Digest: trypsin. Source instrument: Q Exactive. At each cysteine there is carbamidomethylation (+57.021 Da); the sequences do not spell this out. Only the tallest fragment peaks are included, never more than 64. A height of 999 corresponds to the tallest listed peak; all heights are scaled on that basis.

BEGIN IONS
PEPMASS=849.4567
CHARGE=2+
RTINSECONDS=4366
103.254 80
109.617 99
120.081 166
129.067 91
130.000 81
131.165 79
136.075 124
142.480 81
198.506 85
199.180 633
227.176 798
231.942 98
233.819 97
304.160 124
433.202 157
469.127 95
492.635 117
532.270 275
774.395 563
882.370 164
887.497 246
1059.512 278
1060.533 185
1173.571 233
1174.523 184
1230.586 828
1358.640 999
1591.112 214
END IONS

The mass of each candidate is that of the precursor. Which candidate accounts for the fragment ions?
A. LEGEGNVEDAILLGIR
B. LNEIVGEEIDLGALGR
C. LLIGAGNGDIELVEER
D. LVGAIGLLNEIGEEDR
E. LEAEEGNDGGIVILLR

C

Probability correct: 99%
Annotation:
m/z 129.067: internal GA
m/z 199.180: a2+
m/z 227.176: b2+
m/z 304.160: y2+
m/z 433.202: y3+
m/z 532.270: y4+
m/z 774.395: y6+
m/z 1059.512: y9+
m/z 1173.571: y10+
m/z 1230.586: y11+
m/z 1358.640: y13+